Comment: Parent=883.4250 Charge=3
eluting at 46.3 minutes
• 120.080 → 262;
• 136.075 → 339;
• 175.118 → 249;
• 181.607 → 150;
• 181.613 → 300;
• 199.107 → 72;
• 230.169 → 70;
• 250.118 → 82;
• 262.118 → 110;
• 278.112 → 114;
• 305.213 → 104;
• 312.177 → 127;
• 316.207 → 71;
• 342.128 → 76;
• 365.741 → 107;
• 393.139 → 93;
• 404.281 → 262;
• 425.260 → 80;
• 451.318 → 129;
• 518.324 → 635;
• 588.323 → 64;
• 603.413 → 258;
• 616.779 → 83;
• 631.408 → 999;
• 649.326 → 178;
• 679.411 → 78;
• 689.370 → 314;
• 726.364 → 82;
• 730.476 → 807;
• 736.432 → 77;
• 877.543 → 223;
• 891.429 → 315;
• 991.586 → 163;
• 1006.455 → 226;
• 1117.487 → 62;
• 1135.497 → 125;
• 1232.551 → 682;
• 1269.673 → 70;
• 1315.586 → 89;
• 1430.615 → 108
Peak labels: 120.080: Imm-F, 136.075: Imm-Y, 175.118: y1, 250.118: int(NY-CO), 262.118: int(FN), 278.112: int(NY), 305.213: intact tag, 312.177: y2, 342.128: int(PED), 393.139: int(NYD), 404.281: b1, 425.260: y3, 518.324: b2, 588.323: y4, 603.413: a3, 616.779: y10++, 631.408: b3, 689.370: y5, 730.476: b4, 877.543: b5, 891.429: y7, 991.586: b6, 1006.455: y8, 1117.487: y9-H2O, 1135.497: y9, 1232.551: y10, 1269.673: b8, 1315.586: y11-CH4SO, 1430.615: y12-CH4SO
Sequence: [+304.2071]-VNIVFNYDM[+15.9949]PEDSDTYLHR (99%)
Theoretical neutral mass: 2647.2549 Da
Error: -0.7 ppm
Share of listed intensity explained: 84%

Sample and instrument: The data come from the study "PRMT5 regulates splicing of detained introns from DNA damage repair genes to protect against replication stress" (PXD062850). Taxon: Homo sapiens. Experimental condition: material: Merkel cell carcinoma cells. Digest: trypsin. Which instrument and fragmentation? Orbitrap Eclipse and HCD.